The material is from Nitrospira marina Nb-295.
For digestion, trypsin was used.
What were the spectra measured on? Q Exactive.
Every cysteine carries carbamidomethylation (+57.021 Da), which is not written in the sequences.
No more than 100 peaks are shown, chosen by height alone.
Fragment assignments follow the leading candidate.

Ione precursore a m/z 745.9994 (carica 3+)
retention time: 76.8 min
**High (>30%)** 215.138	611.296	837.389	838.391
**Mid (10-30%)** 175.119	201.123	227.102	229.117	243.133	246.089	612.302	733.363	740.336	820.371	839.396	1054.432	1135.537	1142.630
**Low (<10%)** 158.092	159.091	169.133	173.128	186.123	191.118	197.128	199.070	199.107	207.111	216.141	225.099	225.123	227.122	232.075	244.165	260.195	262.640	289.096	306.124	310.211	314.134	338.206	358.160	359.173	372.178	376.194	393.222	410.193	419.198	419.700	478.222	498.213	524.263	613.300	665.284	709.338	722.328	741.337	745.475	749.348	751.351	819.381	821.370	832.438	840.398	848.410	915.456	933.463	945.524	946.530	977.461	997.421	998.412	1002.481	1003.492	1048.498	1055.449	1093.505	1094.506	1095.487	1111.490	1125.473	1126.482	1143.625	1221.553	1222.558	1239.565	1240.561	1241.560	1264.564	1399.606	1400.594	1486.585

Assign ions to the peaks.
175.119 [y1+ +R], 393.222 [y3+ +AF], 524.263 [y4+ +M], 262.640 [y4++], 611.296 [y5+ +S], 740.336 [y6+ +E], 837.389 [y7+ +P], 419.198 [y7++], 997.421 [y8+ +C], 1054.432 [y9+ +G], 1125.473 [y10+ +A], 665.284 [y17+++], 243.133 [b2+ +EL], 751.351 [b6+], 1111.490 [b9+ +SLC], 1239.565 [b11+ +AG], 1399.606 [b12+ +C], 158.092 [y1-NH3+], 376.194 [y3-NH3+], 722.328 [y6-H2O+], 819.381 [y7-H2O+], 410.193 [y7-H2O++], 225.123 [b2-H2O+], 338.206 [b3-H2O+], 820.371 [b7-H2O+], 933.463 [b8-H2O+], 1093.505 [b9-H2O+], 1221.553 [b11-H2O+], 215.138 [a2+], 173.128 [internal SL-CO], 199.107 [internal PE-CO], 201.123 [internal SL], 225.099 [internal HS], 227.102 [internal PE], 232.075 [internal CA], 289.096 [internal CAG], 314.134 [internal PES], 372.178 [internal IEQ[Deamidated]], 498.213 [internal HSLC], 216.141 [a2+ isotope], 419.700 [y7++ isotope], 612.302 [y5+ isotope], 613.300 [y5+ 2nd isotope], 741.337 [y6+ isotope], 821.370 [b7-H2O+ isotope], 838.391 [y7+ isotope], 839.396 [y7+ 2nd isotope], 840.398 [y7+ 3rd isotope], 1094.506 [b9-H2O+ isotope], 1222.558 [b11-H2O+ isotope], 1240.561 [b11+ isotope], 1241.560 [b11+ 2nd isotope]

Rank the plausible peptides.
ELIEQ[Deamidated]HSLCAGCPESMAFR
Chance of being right: 95%